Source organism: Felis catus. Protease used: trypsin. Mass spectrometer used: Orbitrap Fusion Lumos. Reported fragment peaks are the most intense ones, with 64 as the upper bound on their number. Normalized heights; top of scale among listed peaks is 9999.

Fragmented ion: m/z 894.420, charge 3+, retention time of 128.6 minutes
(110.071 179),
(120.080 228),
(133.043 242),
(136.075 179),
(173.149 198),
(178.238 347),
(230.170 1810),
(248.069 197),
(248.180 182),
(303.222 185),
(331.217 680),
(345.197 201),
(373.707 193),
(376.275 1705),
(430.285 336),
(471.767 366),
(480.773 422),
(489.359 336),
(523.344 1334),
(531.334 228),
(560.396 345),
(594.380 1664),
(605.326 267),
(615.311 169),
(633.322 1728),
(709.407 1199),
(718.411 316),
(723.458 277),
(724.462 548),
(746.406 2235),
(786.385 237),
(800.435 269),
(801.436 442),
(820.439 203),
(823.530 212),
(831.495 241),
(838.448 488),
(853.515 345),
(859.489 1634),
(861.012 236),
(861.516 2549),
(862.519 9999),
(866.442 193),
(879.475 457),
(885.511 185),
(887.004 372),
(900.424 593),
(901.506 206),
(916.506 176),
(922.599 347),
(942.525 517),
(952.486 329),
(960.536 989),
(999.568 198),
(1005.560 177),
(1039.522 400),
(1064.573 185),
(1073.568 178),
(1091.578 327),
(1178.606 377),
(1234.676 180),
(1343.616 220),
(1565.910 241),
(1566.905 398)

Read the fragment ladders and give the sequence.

In neutral form, the 3+ precursor at m/z 894.420 has a mass of 2680.238 Da.

y ladder from the C-terminus, baseline water + proton = 19.018:
y1 376.275: +357.257 = K(+229.16)
y2 523.344: +147.069 = F
y3 594.380: +71.036 = A
y4 709.407: +115.027 = maybe D
y5 838.448: +129.041 = E
y6 952.486: +114.038 = N
y7 1039.522: +87.036 = S
y 1343.616: +304.094 = a gap that this step does not resolve
Last y ion to whole peptide (MH+): 1337.63 = a gap that this step does not resolve

Stepping through the b ions from the N-terminus, beginning from a proton (1.007):
b 633.322: +632.315 = a gap that this step does not resolve
b 746.406: +113.084 = L/I
b 859.489: +113.083 = L/I
b 960.536: +101.047 = T
b 1091.578: +131.042 = M
b 1178.606: +87.028 = S

From b 1178.606, y 1343.616 and the neutral mass: 160.03 = C(+57.02)

These steps get as far as <gap 632.315>LLTMSC(cam)<gap 304.094>SNE<gap 115.027>AFK(tmt), leaving the gaps open. L stands for leucine or isoleucine, which have the same mass.

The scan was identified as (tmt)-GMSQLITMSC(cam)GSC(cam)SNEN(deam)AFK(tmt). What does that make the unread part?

The gap of 632.315 is (tmt)-GMSQ, calculated 632.315.
The gap of 304.094 is GSC(cam), calculated 304.084.
The gap of 115.027 is N(deam), calculated 115.027.
The peptide's calculated mass is 2680.237 Da.

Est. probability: 0.99
Peak annotations: 376.275 is y1, 523.344 is y2, 594.380 is y3, 709.407 is y4, 838.448 is y5, 952.486 is y6, 1039.522 is y7, 1343.616 is y10, 633.322 is b4, 746.406 is b5, 859.489 is b6, 960.536 is b7, 1091.578 is b8, 1178.606 is b9, 820.439 is y5-18, 615.311 is b4-18, 942.525 is b7-18, 1073.568 is b8-18, 605.326 is a4, 718.411 is a5, 831.495 is a6, 120.080 is F immonium, 133.043 is C(cam) immonium, 230.170 is tag ion